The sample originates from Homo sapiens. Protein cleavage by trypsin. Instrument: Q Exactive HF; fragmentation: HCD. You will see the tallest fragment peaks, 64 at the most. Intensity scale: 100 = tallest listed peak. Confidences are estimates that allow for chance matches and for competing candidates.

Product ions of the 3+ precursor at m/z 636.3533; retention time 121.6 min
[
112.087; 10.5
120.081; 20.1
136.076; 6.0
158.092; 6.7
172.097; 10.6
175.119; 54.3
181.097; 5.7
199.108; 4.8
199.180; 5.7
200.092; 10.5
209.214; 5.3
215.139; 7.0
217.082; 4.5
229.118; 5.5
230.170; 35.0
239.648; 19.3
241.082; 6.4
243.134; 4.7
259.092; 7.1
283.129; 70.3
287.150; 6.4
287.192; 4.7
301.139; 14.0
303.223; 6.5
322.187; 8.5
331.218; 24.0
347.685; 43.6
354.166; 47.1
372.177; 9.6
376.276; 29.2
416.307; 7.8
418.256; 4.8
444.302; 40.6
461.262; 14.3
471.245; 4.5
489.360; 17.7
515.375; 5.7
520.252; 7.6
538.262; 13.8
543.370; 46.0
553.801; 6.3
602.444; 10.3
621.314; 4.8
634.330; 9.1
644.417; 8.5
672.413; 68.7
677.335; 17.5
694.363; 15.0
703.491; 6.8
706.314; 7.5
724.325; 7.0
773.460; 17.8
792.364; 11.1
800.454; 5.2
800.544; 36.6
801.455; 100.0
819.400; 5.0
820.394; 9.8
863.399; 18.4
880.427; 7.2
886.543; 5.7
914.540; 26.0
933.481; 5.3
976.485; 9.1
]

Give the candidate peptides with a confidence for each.
#1 (+229.16)-TIVEELLADSEFRR (prob. 98%)

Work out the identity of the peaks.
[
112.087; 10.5 R-NH3 immonium
120.081; 20.1 F immonium
136.076; 6.0 ?
158.092; 6.7 y1-NH3
172.097; 10.6 ?
175.119; 54.3 y1
181.097; 5.7 ?
199.108; 4.8 ?
199.180; 5.7 ?
200.092; 10.5 ?
209.214; 5.3 ?
215.139; 7.0 internal EL-CO
217.082; 4.5 internal SE
229.118; 5.5 internal VE
230.170; 35.0 whole tag
239.648; 19.3 y3(2+)
241.082; 6.4 internal EE-H2O
243.134; 4.7 internal EL
259.092; 7.1 internal EE
283.129; 70.3 ?
287.150; 6.4 ?
287.192; 4.7 ?
301.139; 14.0 ?
303.223; 6.5 a1
322.187; 8.5 ?
331.218; 24.0 b1
347.685; 43.6 y5(2+)
354.166; 47.1 internal EEL-H2O
372.177; 9.6 internal EEL
376.276; 29.2 ?
416.307; 7.8 a2
418.256; 4.8 ?
444.302; 40.6 b2
461.262; 14.3 y3-NH3
471.245; 4.5 internal IVEE
489.360; 17.7 ?
515.375; 5.7 a3
520.252; 7.6 internal SEFR
538.262; 13.8 ?
543.370; 46.0 b3
553.801; 6.3 y9(2+)
602.444; 10.3 ?
621.314; 4.8 ?
634.330; 9.1 ?
644.417; 8.5 a4
672.413; 68.7 b4
677.335; 17.5 y5-NH3
694.363; 15.0 y5
703.491; 6.8 ?
706.314; 7.5 ?
724.325; 7.0 ?
773.460; 17.8 a5
792.364; 11.1 y6-NH3
800.454; 5.2 ?
800.544; 36.6 ?
801.455; 100.0 b5
819.400; 5.0 ?
820.394; 9.8 ?
863.399; 18.4 y7-NH3
880.427; 7.2 y7
886.543; 5.7 a6
914.540; 26.0 b6
933.481; 5.3 ?
976.485; 9.1 y8-NH3
]

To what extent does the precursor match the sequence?
Calculated m/z 636.3527 implies an error of +0.9 ppm.

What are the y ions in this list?
y1, y3, y5, y7 and y9.